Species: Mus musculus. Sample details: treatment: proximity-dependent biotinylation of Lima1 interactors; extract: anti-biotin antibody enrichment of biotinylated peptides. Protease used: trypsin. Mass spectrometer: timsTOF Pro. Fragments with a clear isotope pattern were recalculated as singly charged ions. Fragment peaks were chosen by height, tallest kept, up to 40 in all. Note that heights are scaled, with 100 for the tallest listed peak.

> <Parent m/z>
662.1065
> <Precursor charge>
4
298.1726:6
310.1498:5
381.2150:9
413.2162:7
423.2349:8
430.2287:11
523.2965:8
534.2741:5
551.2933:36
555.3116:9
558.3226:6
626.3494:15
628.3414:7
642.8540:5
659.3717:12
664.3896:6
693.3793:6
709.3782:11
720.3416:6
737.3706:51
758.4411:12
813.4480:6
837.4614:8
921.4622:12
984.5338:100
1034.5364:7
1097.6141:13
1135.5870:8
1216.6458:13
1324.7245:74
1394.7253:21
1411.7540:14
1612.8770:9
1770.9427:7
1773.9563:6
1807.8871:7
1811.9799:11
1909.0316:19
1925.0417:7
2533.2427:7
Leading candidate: THALQWPSLTVQWLPEVTKPEGK
Probability: 99%
Mods: none | Calculated mass: 2644.4013 Da | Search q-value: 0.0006 | Protein's organism: Mus musculus | Measured neutral mass: 2644.397 Da | Order not fixed by the main ion series: T1-A3, Q12-W13, P15-E16, P20-K23
Peak identities:
298.1726  int. PSL
310.1498  b3
423.2349  b4
430.2287  y4
523.2965  a5
551.2933  b5
555.3116  int. PEVTK
558.3226  y5
626.3494  int. PSLTVQ
659.3717  y6
709.3782  a6
720.3416  b6-NH3
737.3706  b6
758.4411  y7
921.4622  b8
984.5338  y9
1034.5364  b9
1097.6141  y10
1135.5870  b10
1216.6458  b11-H2O
1394.7253  y12-NH3
1411.7540  y12
1811.9799  y16
1909.0316  y17